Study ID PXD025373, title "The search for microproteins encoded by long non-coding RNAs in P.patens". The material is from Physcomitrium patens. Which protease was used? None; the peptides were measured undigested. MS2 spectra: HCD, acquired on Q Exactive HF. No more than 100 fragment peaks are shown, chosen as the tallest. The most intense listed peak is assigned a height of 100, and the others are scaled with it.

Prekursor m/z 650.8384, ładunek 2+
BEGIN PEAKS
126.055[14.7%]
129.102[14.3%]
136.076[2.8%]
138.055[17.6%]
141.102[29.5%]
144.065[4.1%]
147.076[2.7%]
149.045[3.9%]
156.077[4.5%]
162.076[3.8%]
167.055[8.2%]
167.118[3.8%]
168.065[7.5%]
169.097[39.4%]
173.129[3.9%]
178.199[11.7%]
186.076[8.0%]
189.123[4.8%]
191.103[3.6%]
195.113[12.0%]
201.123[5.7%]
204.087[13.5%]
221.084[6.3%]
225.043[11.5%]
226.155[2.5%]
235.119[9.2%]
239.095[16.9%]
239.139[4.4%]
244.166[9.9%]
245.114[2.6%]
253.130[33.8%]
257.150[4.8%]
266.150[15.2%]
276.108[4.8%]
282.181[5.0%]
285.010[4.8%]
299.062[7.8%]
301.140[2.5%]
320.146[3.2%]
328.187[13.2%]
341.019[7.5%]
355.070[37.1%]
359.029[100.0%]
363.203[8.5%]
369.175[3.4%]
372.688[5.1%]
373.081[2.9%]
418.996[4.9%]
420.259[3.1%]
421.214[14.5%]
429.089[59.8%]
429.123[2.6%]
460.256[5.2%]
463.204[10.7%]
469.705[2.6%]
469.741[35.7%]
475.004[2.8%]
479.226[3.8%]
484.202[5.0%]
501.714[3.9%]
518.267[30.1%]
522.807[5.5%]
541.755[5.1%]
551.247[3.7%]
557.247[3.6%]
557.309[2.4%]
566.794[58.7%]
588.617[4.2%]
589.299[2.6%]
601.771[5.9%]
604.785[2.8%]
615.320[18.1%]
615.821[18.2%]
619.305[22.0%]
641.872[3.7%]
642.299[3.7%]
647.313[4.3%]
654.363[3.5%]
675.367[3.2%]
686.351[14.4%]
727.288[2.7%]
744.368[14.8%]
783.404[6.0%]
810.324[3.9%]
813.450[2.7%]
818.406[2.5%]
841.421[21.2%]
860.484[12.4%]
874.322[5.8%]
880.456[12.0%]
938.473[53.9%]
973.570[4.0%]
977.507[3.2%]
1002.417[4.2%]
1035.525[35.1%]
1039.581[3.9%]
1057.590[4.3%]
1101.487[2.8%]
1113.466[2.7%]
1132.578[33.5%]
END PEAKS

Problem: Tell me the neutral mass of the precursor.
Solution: By the relation M = (m/z − 1.00728) × 2, M is 1299.662 Da.

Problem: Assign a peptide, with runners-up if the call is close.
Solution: {"APPPPPPPAPEPH": "99%"}

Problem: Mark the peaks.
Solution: a2 141.10 | y1 156.08 | int. PP-CO 167.12 | b2 169.10 | int. PP 195.11 | y2-H2O 235.12 | y2 253.13 | b3 266.15 | b4 363.20 | y7²⁺ 372.69 | y8²⁺ 421.21 | b5 460.26 | y9²⁺ 469.74 | y4 479.23 | y10²⁺ 518.27 | b6 557.31 | y11²⁺ 566.79 | int. PPPAPE 589.30 | y12²⁺ 615.32 | y12²⁺+i 615.82 | y6 647.31 | b7 654.36 | y7 744.37 | y8 841.42 | y9 938.47 | y10 1035.53 | y11 1132.58

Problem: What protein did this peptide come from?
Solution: DUF1421 domain-containing protein (LOC112288493, A0A2K1JW21), residues 299 to 311.

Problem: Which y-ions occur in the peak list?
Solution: y1, y2, y4, y6, y7, y8, y9, y10, y11 and y12.

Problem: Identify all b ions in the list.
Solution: b2, b3, b4, b5, b6 and b7.

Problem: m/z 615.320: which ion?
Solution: What appears at m/z 615.320 is y12²⁺, namely the last 12 residues (PPPPPPPAPEPH), charge 2+.